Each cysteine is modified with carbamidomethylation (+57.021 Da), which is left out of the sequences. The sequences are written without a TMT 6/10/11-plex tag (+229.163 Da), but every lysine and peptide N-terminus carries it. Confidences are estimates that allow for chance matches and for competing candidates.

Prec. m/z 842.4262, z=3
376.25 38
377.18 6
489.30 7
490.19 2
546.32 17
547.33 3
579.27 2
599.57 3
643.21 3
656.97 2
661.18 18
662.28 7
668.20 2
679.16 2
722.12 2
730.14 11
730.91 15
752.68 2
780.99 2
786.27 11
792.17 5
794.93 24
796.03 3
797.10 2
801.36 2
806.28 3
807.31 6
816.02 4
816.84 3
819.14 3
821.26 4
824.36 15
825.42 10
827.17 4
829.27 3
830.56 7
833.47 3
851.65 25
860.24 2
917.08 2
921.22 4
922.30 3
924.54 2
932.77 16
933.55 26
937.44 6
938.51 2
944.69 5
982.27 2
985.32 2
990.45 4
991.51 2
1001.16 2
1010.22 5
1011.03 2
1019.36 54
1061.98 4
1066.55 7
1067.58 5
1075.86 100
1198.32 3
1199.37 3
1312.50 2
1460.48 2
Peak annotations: {"1075.86": "b(16)++", "1019.36": "b(15)++", "376.25": "y(1)", "851.65": "b(12)++", "794.93": "b(11)++", "661.18": "y(4) or b(4)-H2O", "546.32": "y(3)", "932.77": "b(13)++", "824.36": "y(5)", "786.27": "b(11)-H2O++ or b(11)-NH3++", "730.14": "b(10)++", "825.42": "y(5) M+1", "489.30": "y(2)", "1066.55": "y(7)", "937.44": "y(6)", "377.18": "y(1) M+1", "1067.58": "y(7) M+1", "990.45": "b(14)++", "547.33": "y(3) M+1", "938.51": "y(6) M+1", "679.16": "b(4)", "490.19": "y(2) M+1", "1312.50": "b(9)"}
Leading candidate: SCTTLENYNFELYDGLK
Est. probability: 0.99
Other possibilities: nothing close
Modified residues: only the fixed ones; Chemical formula: C107[13C]8H175N23[15N]2O36S; Precursor mass error: +0.3 ppm; Share of listed intensity explained: 70%; Protein: Neuropilin-2 (Nrp2, O35375); Order taken from the database: S1-T4, L5-N9

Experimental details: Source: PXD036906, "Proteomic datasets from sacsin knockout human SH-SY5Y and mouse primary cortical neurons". Source organism: Mus musculus. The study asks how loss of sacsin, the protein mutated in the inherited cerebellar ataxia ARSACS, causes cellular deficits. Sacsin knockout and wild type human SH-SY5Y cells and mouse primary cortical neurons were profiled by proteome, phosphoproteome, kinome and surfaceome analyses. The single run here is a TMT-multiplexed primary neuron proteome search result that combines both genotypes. Protein cleavage by trypsin. MS/MS fragmentation: CID. Fragment masses are of low resolution, good to about 0.5 m/z.